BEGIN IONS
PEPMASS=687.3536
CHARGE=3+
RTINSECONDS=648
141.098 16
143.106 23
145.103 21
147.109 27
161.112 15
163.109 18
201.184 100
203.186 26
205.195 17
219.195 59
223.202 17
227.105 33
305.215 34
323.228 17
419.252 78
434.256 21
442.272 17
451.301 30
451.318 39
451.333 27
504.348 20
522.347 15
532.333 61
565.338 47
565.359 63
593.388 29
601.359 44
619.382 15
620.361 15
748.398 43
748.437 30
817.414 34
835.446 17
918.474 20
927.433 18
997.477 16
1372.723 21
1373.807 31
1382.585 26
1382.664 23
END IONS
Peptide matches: {"(itraq8)-NLSESTTDDDLNK(itraq8)": "99%"}
Elemental formula: C71[13C]14H142N22[15N]2O34
Monoisotopic mass: 2059.0531 Da
Mass error: -6.8 ppm
Matched intensity: 29%
Cleavages seen: 6 of 12
Order not shown by the fragments: E4-S5, T6-L11
Assigned peaks:
b1 419.252
y1 451.318
a2 504.348
b2 532.333
y2 565.359
b3-H2O 601.359
b3 619.382
b5 835.446
b6-H2O 918.474

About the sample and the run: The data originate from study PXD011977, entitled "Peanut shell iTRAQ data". The biological source of the sample is Arachis hypogaea. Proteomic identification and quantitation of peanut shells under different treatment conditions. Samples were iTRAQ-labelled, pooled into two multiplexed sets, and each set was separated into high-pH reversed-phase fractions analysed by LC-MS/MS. The sample: run type: fraction series; material: shell; extract: high-pH reversed-phase peptide fraction; itraq channels: mixed treatment conditions. Proteolysis: trypsin. The mass spectrometer used for acquisition was TripleTOF 5600.